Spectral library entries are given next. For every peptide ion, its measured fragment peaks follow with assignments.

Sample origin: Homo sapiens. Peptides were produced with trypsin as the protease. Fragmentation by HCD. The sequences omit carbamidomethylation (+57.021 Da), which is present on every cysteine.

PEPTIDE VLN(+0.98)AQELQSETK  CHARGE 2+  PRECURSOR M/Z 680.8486
x=185.164 y=994 a2
x=187.071 y=32 int(N(+0.98)A)
x=200.102 y=31 int(AQ)
x=213.159 y=423 b2
x=225.041 y=32
x=229.118 y=34 int(LN(+0.98))
x=230.112 y=184 int(QE-CO)
x=239.093 y=51
x=248.159 y=152 y2
x=255.018 y=194
x=258.108 y=38 int(QE)
x=284.008 y=92
x=289.022 y=59
x=313.023 y=139
x=315.128 y=52 int(N(+0.98)AQ)
x=328.185 y=322 b3
x=371.190 y=42 int(QEL)
x=371.229 y=35 a4
x=399.224 y=94 b4
x=410.203 y=27
x=444.171 y=39 int(N(+0.98)AQE)
x=464.234 y=340 y4
x=464.955 y=29
x=496.991 y=31
x=557.261 y=43
x=574.283 y=95 y5-H2O
x=575.268 y=134 y5-NH3
x=592.297 y=200 y5
x=638.362 y=37
x=705.375 y=412 y6
x=816.402 y=51 y7-H2O
x=834.415 y=490 y7
x=945.453 y=208 y8-NH3
x=962.479 y=334 y8
x=1033.513 y=383 y9
x=1130.528 y=56 y10-H2O
x=1131.510 y=48 y10-NH3
x=1147.559 y=39
x=1148.542 y=1000 y10
x=1261.612 y=96 y11
Match confidence: 99%